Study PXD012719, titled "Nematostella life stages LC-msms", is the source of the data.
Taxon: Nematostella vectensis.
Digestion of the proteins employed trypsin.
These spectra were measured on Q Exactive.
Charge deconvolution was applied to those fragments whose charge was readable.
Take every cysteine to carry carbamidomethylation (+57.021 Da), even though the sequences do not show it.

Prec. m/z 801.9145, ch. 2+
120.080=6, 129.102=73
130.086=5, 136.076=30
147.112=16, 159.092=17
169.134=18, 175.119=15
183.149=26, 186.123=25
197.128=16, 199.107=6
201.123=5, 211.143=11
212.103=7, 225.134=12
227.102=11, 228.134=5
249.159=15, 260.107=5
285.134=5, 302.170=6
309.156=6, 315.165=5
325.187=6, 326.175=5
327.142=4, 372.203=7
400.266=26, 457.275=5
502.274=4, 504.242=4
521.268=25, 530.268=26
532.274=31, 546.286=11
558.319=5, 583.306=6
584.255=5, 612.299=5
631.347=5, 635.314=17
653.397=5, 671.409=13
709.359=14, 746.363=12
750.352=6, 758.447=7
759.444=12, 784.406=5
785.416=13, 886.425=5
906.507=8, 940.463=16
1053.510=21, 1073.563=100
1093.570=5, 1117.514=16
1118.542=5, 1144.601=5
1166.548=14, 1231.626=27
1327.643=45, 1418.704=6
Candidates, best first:
1. GKWSAPLIDNPNYK | 99%
Chemical formula: C74H111N19O21 | Monoisotopic mass: 1601.8202 Da | Mass error: -3.6 ppm | Intensity explained: 44% | Backbone bonds with an ion: 7 of 13 | Source protein: Calnexin (NEMVEDRAFT_v1g80092, A7RFV3) | Species: Nematostella vectensis | Order not shown by the fragments: G1-K2, P6-D9, P11-Y13
Interpreted peaks: y_9 = 1073.563; y_1-H2O = 129.102; Imm-Y = 136.076; y_11 = 1231.626; b_5 = 530.268; b_2 = 186.123; y_4 = 521.268; Imm-W = 159.092; y_5 = 635.314; y_1 = 147.112; y_12^2 = 709.359; b_3 = 372.203; y_10 = 1144.601; y_1-NH3 = 130.086; y_4-NH3 = 504.242; a_5 = 502.274